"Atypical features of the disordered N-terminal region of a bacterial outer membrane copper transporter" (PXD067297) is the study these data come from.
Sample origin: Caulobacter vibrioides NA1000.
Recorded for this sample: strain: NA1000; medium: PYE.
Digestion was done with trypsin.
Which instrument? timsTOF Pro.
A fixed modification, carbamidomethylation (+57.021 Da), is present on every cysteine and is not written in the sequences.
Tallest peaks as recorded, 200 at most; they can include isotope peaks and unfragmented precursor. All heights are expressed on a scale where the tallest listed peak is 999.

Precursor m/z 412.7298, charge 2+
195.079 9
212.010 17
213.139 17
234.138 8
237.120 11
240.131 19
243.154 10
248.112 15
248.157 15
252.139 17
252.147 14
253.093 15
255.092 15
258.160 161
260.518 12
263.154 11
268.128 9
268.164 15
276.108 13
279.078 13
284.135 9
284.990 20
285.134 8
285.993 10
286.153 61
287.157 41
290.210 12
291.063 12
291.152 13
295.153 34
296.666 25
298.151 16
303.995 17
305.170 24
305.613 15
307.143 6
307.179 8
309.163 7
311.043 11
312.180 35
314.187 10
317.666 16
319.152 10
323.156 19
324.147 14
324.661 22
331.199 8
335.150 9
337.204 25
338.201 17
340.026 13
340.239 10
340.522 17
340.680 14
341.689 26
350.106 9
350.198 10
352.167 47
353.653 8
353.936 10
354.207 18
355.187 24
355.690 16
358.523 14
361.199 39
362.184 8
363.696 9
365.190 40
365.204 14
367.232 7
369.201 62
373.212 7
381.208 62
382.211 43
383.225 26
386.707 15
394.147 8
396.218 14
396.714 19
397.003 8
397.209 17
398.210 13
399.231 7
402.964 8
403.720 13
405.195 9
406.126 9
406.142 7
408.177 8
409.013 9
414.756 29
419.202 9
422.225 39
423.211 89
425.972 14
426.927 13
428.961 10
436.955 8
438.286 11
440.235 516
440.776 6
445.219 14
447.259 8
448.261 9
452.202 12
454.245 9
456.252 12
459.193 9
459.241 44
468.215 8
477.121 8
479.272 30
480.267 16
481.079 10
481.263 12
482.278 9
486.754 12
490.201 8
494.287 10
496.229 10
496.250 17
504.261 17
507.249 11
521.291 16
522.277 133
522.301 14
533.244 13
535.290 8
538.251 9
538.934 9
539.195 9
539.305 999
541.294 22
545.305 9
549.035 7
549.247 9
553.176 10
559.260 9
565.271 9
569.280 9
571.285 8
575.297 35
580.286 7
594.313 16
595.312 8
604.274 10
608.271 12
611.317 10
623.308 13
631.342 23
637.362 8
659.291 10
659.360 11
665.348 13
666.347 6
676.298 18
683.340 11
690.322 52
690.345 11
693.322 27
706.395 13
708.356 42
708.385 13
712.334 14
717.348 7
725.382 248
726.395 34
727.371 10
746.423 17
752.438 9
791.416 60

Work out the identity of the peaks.
312.18 -> y2, 369.20 -> y3, 440.24 -> y4, 539.31 -> y5, 725.38 -> y6, 286.15 -> b2, 456.25 -> b4, 295.15 -> y2-NH3, 352.17 -> y3-NH3, 422.23 -> y4-H2O, 423.21 -> y4-NH3, 522.28 -> y5-NH3, 708.36 -> y6-NH3, 258.16 -> a2, 403.72 -> parent-H2O^2, 365.19 -> internal VAGH

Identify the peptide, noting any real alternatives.
VWVAGHR
ID confidence: almost certain
Alternative assignments: none